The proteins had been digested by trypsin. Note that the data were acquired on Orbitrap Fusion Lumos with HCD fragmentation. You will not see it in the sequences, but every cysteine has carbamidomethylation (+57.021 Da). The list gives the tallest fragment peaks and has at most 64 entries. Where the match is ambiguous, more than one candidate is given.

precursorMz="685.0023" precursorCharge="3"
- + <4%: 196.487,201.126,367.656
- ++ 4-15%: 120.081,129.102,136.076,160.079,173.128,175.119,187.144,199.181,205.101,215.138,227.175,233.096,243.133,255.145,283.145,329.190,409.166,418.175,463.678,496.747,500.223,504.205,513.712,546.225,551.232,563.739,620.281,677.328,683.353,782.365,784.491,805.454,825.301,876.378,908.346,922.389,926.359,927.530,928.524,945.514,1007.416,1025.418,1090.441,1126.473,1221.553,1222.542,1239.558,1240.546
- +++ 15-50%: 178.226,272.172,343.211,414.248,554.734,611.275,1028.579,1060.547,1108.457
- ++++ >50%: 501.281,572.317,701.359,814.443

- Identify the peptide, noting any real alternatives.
  MTGGGFGGCTVTLLEASAAPR (confidence 0.99)

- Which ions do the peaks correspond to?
  y1: 175.119
y2: 272.172
y3: 343.211
y4: 414.248
y5: 501.281
y6: 572.317
y7: 701.359
y8: 814.443
y9: 927.530
y10: 1028.579
b2: 233.096
b6: 551.232
b9: 825.301
b10: 926.359
b11: 1025.418
b12: 1126.473
b13: 1239.558
y2-NH3: 255.145
y7-H2O: 683.353
b10-H2O: 908.346
b11-H2O: 1007.416
b12-H2O: 1108.457
b13-H2O: 1221.553
a2: 205.101
int. TV-CO: 173.128
int. TL-CO: 187.144
int. LL-CO: 199.181
int. TV: 201.126
int. TL: 215.138
int. LL: 227.175
int. LE: 243.133
int. GCTV: 418.175
imm(F): 120.081

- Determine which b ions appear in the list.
  b2, b6, b9, b10, b11, b12 and b13.

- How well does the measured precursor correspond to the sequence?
  Computed m/z 684.9996, giving +4.0 ppm error.

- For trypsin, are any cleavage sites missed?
  None were missed.

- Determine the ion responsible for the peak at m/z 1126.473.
  Peak m/z 1126.473 -> b12: the first 12 residues (MTGGGFGGCTVT), charge 1+.